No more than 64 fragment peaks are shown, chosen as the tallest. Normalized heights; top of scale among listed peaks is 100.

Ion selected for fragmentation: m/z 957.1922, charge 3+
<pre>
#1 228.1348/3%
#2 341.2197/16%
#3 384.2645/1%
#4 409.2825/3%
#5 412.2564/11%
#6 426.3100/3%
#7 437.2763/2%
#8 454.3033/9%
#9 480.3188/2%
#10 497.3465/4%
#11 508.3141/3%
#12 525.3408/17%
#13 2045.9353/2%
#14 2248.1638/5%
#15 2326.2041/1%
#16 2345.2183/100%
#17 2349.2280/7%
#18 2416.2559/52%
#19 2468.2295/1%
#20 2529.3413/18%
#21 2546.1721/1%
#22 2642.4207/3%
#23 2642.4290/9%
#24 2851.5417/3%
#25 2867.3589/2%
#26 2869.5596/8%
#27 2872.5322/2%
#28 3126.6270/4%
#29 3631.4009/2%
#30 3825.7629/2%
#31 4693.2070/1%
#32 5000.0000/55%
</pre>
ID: INLIAPPLYVVTATC(+57.02)LDRNEGLDALK, possible, 60%
Neutral mass: 2868.555 Da
Peak labels:
mz,ion
228.1348,b2
341.2197,b3
412.2564,internal NLIA
426.3100,a4
437.2763,b4-17
454.3033,b4
497.3465,a5
508.3141,b5-17
525.3408,b5
2248.1638,y20
2345.2183,y21
2416.2559,y22
2529.3413,y23
2642.4207,y24
2869.5596,precursor

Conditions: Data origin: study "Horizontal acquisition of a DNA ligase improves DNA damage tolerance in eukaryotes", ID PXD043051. Organism(s): Adineta vaga. Sample conditions: material: whole animal soluble protein extract. Proteins were subjected to digestion with trypsin. The peptides were measured on timsTOF Pro.